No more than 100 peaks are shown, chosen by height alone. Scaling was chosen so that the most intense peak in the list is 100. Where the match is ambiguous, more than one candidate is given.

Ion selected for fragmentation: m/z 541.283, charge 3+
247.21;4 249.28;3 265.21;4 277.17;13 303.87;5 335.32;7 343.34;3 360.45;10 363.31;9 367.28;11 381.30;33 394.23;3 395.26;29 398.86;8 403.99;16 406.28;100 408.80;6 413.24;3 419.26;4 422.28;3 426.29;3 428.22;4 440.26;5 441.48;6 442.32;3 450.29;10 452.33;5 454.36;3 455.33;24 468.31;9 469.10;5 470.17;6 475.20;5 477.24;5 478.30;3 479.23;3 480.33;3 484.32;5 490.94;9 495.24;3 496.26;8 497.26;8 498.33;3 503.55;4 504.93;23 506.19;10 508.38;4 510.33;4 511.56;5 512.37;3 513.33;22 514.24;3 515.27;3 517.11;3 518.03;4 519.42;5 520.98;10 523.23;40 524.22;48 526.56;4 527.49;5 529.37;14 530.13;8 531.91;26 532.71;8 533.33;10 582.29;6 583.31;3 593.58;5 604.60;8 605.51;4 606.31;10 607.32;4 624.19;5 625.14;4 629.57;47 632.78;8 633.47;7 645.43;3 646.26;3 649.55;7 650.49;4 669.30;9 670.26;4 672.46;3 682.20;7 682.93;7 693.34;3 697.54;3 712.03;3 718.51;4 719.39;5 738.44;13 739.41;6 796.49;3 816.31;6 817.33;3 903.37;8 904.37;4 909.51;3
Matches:
1. HLVQQLSFSYSANK, 99%
Modifications: none; Formula: C73H112N20O22; Monoisotopic mass: 1620.8260 Da; Intensity explained: 15%; Bonds covered: 7 of 13; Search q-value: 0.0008; Taxon: Chlamydomonas reinhardtii; Order not fixed by the main ion series: H1-Q5, S11-N13
Identified fragments: 419.26 -> y4+, 582.29 -> y5+, 669.30 -> y6+, 816.31 -> y7+, 903.37 -> y8+, 606.31 -> b5+, 719.39 -> b6+, 360.45 -> b6++, 403.99 -> b7++, 520.98 -> b9++, 738.44 -> b13++, 468.31 -> b8-H2O++, 450.29 -> a4+, 583.31 -> y5+ isotope, 607.32 -> b5+ isotope, 670.26 -> y6+ isotope, 817.33 -> y7+ isotope, 904.37 -> y8+ isotope

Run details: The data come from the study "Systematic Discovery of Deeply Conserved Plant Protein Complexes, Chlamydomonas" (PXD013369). Sample: Chlamydomonas reinhardtii. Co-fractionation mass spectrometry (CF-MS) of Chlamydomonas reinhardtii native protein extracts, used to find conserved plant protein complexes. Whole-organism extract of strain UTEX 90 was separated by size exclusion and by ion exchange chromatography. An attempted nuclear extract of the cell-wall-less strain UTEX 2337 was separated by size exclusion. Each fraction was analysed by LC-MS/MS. Recorded for this sample: run type: fraction series; material: whole cells; fraction: 50. Peptides were produced with trypsin as the protease. Precursors were fragmented using CID. Fragment m/z values are accurate only to about 0.5.